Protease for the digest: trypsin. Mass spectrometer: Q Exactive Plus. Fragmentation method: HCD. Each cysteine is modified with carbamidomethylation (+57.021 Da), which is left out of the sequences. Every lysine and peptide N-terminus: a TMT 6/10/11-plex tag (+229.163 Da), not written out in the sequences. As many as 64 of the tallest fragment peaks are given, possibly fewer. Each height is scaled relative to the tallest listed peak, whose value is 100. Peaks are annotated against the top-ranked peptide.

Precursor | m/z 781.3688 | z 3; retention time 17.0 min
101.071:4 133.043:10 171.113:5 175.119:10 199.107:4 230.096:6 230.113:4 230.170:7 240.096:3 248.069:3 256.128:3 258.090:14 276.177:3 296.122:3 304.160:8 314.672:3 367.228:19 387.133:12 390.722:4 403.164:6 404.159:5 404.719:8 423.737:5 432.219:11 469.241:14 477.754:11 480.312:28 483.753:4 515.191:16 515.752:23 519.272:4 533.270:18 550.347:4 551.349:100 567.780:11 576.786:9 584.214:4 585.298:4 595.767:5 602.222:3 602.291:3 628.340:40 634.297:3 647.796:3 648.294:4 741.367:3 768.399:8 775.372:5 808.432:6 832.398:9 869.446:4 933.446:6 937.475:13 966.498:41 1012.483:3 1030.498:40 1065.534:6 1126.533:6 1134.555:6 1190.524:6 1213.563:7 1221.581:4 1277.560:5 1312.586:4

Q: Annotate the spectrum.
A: Q immonium = 101.071, C(cam) immonium = 133.043, int(PT-CO) = 171.113, y1 = 175.119, int(PT) = 199.107, int(PC-CO) = 230.096, cleaved tag = 230.170, int(SC) = 248.069, int(PTG) = 256.128, int(PC) = 258.090, b3^2 = 276.177, y2 = 304.160, y5^2 = 314.672, b1 = 367.228, int(PCE) = 387.133, int(PTGM(ox)) = 403.164, b5^2 = 404.719, y3 = 432.219, b6^2 = 469.241, b2 = 480.312, y9-CH4SO^2 = 483.753, int(PCEQ) = 515.191, y9^2 = 515.752, b7^2 = 533.270, b3 = 551.349, b8-H2O^2 = 567.780, b8^2 = 576.786, y10^2 = 595.767, int(PCEQS) = 602.222, y5 = 628.340, b9-H2O^2 = 647.796, b9-NH3^2 = 648.294, y7-CH4SO = 768.399, y6 = 775.372, b5 = 808.432, y7 = 832.398, y8-CH4SO = 869.446, y8 = 933.446, b6 = 937.475, y9-CH4SO = 966.498, y9-H2O = 1012.483, y9 = 1030.498, b7 = 1065.534, y10-CH4SO = 1126.533, b8-H2O = 1134.555, y10 = 1190.524, y11-CH4SO = 1213.563, y11 = 1277.560, b9 = 1312.586

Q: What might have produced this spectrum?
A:
* HIAPCEQSCPTGM(ox)PVQER (99%)

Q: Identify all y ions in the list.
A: y1, y2, y3, y5, y6, y7, y8, y9, y10 and y11.